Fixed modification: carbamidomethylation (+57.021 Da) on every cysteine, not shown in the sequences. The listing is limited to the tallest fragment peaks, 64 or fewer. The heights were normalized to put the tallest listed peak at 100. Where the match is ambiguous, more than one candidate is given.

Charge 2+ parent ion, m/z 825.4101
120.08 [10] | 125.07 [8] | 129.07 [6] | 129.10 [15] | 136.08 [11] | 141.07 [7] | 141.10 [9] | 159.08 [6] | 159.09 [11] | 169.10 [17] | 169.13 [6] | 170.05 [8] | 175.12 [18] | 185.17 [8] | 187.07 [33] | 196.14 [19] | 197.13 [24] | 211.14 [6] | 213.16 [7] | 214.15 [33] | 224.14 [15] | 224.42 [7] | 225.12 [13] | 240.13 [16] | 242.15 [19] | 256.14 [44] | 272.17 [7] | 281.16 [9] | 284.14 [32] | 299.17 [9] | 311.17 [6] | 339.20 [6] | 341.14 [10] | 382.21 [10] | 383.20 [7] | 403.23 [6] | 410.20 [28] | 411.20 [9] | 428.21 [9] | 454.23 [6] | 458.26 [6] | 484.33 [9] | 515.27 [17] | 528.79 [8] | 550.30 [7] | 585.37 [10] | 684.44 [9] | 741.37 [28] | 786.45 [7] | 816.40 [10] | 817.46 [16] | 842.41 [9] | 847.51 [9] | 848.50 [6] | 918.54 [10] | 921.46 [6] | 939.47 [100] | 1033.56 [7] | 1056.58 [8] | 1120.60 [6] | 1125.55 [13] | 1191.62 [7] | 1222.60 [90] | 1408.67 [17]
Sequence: QLGEPWPTPEGWRP (confidence 0.99)
Modified residues: none
Elemental formula: C77H108N20O21
Error: +3.5 ppm
Matched intensity: 60%
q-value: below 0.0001
Organism: Streptomyces peucetius
Measured neutral mass: 1648.806 Da
Residues whose order the peaks leave open: Q1-L2, P9-E10, R13-P14
Annotation: 272.17 (y2), 458.26 (y3), 515.27 (y4), 741.37 (y6), 842.41 (y7), 939.47 (y8), 1125.55 (y9), 1222.60 (y10), 1408.67 (y12), 242.15 (b2), 299.17 (b3), 428.21 (b4), 921.46 (y8-H2O), 224.14 (b2-H2O), 225.12 (b2-NH3), 281.16 (b3-H2O), 410.20 (b4-H2O), 214.15 (a2), 816.40 (precursor-H2O++), 159.08 (internal GE-CO), 187.07 (internal GE), 256.14 (internal PW-CO), 284.14 (internal PW), 159.09 (imm. W)

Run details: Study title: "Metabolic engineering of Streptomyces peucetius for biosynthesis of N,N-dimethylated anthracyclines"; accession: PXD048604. Sample: Streptomyces peucetius subsp. caesius. For digestion, trypsin was used. Spectra were acquired by HCD fragmentation; the instrument was Q Exactive HF.